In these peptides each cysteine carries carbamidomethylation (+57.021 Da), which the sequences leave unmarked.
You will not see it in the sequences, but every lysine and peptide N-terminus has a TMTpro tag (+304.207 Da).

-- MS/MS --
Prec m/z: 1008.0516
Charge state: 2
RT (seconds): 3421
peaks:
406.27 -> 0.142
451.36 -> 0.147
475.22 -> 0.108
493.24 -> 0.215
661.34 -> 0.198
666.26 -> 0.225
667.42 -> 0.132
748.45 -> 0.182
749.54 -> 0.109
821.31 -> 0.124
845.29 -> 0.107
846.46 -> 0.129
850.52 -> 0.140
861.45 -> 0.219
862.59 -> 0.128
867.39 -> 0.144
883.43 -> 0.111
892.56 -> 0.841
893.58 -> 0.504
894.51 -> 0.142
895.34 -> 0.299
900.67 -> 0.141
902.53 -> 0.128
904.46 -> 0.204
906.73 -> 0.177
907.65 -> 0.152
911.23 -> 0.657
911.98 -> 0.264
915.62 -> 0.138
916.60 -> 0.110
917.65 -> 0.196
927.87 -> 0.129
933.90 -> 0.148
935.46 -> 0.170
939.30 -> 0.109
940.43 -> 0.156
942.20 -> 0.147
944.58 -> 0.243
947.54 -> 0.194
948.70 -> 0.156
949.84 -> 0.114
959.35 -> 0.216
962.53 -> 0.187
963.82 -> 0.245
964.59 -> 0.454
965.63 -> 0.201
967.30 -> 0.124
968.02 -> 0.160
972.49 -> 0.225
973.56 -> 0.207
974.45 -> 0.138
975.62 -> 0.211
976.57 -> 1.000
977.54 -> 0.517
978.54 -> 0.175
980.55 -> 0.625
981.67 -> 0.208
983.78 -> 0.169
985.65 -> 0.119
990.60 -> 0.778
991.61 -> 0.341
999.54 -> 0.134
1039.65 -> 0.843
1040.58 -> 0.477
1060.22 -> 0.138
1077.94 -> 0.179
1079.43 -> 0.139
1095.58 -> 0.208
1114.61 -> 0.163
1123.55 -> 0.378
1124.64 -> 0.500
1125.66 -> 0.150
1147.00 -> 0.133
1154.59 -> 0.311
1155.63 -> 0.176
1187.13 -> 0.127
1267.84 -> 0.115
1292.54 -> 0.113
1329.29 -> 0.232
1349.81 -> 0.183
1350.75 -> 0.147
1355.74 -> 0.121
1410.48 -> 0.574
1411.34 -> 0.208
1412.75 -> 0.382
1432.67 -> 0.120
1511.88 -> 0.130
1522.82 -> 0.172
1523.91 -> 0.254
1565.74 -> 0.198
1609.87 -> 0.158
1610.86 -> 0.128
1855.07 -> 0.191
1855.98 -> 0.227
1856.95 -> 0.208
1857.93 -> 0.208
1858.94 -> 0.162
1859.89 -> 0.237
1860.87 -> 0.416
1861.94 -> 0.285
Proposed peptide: TSPASLDFPESQK
Estimated confidence: high
Modifications: only the fixed ones; Formula: C77[13C]14H145N17[15N]4O29; Explained intensity: 32%; From protein: Chromosome alignment-maintaining phosphoprotein 1 (CHAMP1, Q96JM3); Location: 458-470; Taxon: Homo sapiens; Measured neutral mass: 2014.089 Da
Peak labels: 406.27 is b1, 451.36 is y1, 475.22 is b2-H2O, 493.24 is b2, 661.34 is b4, 748.45 is b5, 749.54 is b5 13C, 861.45 is b6, 862.59 is b6 13C, 892.56 is y5, 893.58 is y5 13C, 976.57 is b7, 977.54 is b7 13C, 1039.65 is y6, 1040.58 is y6 13C, 1095.58 is a8, 1123.55 is b8, 1154.59 is y7, 1155.63 is y7 13C, 1267.84 is y8, 1349.81 is b10, 1350.75 is b10 13C, 1522.82 is y11, 1609.87 is y12, 1610.86 is y12 13C

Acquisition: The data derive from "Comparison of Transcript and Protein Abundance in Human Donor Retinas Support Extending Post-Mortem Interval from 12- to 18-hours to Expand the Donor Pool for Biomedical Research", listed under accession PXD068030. Taxonomy: Homo sapiens. Retina punches were lysed in SDS/TEAB by bead beating and sonication, then S-Trap trypsin digested and TMTpro 16-plex labelled. The mixture was split into 20 online high-pH fractions, then run on low-pH 140-min RP LC on an Orbitrap Eclipse with SPS-MS3. The sample: material: retina (macular punch inferior to fovea); mixed in multiplex: post-mortem interval 12 h and 18 h, 7 donors; fraction: high pH fraction 26% acetonitrile. Digestion: trypsin. The mass spectrometer used was Orbitrap Eclipse, with CID as the fragmentation method. Fragment tolerance: 0.5 m/z.